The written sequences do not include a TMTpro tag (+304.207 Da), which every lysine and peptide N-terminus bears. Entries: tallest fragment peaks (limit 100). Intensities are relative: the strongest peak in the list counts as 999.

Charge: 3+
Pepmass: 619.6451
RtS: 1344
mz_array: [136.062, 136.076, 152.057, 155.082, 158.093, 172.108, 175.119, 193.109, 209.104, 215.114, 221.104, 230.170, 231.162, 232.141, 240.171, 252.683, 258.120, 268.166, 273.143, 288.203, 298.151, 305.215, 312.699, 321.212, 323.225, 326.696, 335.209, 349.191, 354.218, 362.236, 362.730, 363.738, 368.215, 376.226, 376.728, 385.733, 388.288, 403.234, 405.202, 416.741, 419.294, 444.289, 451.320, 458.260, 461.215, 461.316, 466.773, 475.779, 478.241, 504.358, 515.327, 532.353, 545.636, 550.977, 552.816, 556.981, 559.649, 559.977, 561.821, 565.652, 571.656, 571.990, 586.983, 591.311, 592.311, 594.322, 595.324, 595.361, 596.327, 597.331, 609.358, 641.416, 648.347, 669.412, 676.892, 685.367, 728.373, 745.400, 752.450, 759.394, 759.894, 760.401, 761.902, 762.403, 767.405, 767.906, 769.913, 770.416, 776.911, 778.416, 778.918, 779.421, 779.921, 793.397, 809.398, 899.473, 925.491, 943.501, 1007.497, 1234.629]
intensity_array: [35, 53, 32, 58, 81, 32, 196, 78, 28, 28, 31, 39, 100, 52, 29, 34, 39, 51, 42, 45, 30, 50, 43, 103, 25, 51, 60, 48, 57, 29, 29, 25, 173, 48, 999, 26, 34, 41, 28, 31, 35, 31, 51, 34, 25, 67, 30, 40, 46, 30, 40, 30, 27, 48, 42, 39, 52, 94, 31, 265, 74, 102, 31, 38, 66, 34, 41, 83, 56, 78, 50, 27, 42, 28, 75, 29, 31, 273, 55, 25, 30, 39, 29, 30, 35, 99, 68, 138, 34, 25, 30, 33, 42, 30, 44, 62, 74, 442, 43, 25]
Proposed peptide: RAHT[+79.9663]PTPGIYM[+15.9949]GR
Conf.: high
Modified residues: phosphorylation on T4 and oxidation on M11
Calculated monoisotopic mass: 1855.9089 Da
Error: +2.5 ppm
Explained intensity: 46%
Bonds covered: 7 of 12
Protein: Transformer-2 protein homolog alpha (Tra2a, Q6PFR5)
Protein's organism: Mus musculus
Precursor neutral mass: 1855.913 Da
Ion assignments: 136.076 (immonium Y), 158.093 (y1-NH3), 175.119 (y1), 215.114 (y2-NH3), 231.162 (b1^2+), 232.141 (y2), 268.166 (internal PGI), 305.215 (tag ion), 326.696 (b3-NH3^2+), 335.209 (b3^2+), 376.728 (b4-H3PO4^2+), 405.202 (y7^2+), 461.316 (b1), 475.779 (b6-H3PO4^2+), 478.241 (y4-CH4SO), 504.358 (a2), 515.327 (b2-NH3), 532.353 (b2), 552.816 (b8-H3PO4^2+), 586.983 (parent-H3PO4^3+), 609.358 (b9-H3PO4^2+), 641.416 (a3), 648.347 (y6-CH4SO), 669.412 (b3), 745.400 (y7-CH4SO), 752.450 (b4-H3PO4), 809.398 (y7), 943.501 (y9-CH4SO), 1007.497 (y9)

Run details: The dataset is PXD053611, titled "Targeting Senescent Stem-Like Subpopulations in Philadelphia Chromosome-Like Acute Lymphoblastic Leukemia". This one is from Mus musculus. The study looks for mechanisms of therapeutic escape in CRLF2-rearranged Ph-like acute lymphoblastic leukemia patient-derived xenografts treated in vivo with the JAK inhibitor ruxolitinib. Leukemia cells harvested at five treatment timepoints from two xenograft models were combined in one TMT16 phosphoproteomics pool. The pool was fractionated, and each run is one fraction. Sample conditions: run type: fraction series; material: leukemia cells from xenograft; health: CRLF2-rearranged Ph-like B-cell acute lymphoblastic leukemia; treatment: ruxolitinib in vivo; extract: TiO2 phosphopeptide enrichment; mixed channels: ruxolitinib 0, 3, 7, 28, 56 days in two xenograft models; fraction: 9. Enzyme used for proteolysis: trypsin. Precursors were fragmented using HCD; instrument: Q Exactive HF.